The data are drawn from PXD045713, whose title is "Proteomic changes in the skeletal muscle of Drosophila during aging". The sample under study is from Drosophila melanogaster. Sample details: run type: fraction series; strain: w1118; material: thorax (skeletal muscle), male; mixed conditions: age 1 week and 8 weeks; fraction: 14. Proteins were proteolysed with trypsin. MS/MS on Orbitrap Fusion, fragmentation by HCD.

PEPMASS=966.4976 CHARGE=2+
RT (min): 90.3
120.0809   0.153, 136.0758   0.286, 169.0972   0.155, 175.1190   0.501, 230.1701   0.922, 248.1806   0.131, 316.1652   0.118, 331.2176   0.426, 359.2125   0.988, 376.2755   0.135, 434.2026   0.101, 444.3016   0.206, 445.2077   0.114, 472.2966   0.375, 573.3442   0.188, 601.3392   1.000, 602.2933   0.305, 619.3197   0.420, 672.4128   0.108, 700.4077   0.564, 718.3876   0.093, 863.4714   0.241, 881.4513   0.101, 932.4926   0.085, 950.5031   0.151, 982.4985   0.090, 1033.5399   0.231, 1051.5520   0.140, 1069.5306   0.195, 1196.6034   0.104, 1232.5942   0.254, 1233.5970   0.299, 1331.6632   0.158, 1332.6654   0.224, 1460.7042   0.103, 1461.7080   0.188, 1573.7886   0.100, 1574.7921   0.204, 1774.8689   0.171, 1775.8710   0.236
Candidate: [TMT6plex]-EIEVYSTYVPAFER
Estimated confidence: 0.99
Other candidates: -
Mass error: -3.8 ppm
Matched intensity: 90%
Taxon: Drosophila melanogaster
Neutral mass: 1930.981 Da
Residues whose order the peaks leave open: P10-E13
Annotated peaks:
601.3392,b3
359.2125,b1
230.1701,whole tag
700.4077,b4
175.1190,y1
331.2176,a1
619.3197,y5
472.2966,b2
602.2933,y5-NH3
1233.5970,y10 13C
136.0758,Y immonium
1232.5942,y10
863.4714,b5
1033.5399,b7-H2O
1332.6654,y11 13C
444.3016,a2
1069.5306,y9
573.3442,a3
1331.6632,y11
169.0972,int PA
120.0809,F immonium
950.5031,b6
1051.5520,b7
316.1652,int PAF
445.2077,int PAFE
672.4128,a4
1196.6034,b8-H2O
1460.7042,y12
434.2026,y3-NH3
881.4513,y7
1573.7886,y13
718.3876,y6
982.4985,y8
932.4926,b6-H2O